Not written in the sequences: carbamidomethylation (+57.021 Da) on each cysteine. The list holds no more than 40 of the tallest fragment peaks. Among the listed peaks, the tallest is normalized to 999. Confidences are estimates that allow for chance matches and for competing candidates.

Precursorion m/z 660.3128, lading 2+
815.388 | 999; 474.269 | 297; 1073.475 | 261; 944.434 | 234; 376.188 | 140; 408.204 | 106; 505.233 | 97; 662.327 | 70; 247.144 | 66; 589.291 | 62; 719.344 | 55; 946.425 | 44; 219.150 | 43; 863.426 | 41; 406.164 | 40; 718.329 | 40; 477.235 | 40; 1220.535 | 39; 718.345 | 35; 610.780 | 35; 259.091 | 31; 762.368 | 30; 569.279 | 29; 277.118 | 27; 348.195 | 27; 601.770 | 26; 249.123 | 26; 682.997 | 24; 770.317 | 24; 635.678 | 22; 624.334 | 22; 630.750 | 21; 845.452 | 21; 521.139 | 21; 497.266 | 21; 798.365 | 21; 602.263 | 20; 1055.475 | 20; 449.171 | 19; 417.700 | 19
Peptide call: VFEEPEDPTTR, 99%
Modifications: none
Chemical formula: C57H86N14O22
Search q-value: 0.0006
Precursor neutral mass: 1318.611 Da
Order not fixed by the main ion series: P8-R11
Interpreted peaks: a2 219.150, b2 247.144, internal FE-CO 249.123, internal EE 259.091, internal FE 277.118, a3 348.195, b3 376.188, internal FEE 406.164, y7²⁺ 408.204, y4 474.269, a4 477.235, b4 505.233, y5 589.291, y10-H2O²⁺ 601.770, y10-NH3²⁺ 602.263, y10²⁺ 610.780, y6 718.329, y7-NH3 798.365, y7 815.388, y8 944.434, y9-H2O 1055.475, y9 1073.475, y10 1220.535

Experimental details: Sample: Adineta vaga. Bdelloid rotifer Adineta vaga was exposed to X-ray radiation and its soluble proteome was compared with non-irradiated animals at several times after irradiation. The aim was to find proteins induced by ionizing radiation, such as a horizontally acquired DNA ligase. Experimental condition: material: whole animal soluble protein extract. Digestion of the proteins employed trypsin. What were the spectra measured on? timsTOF Pro.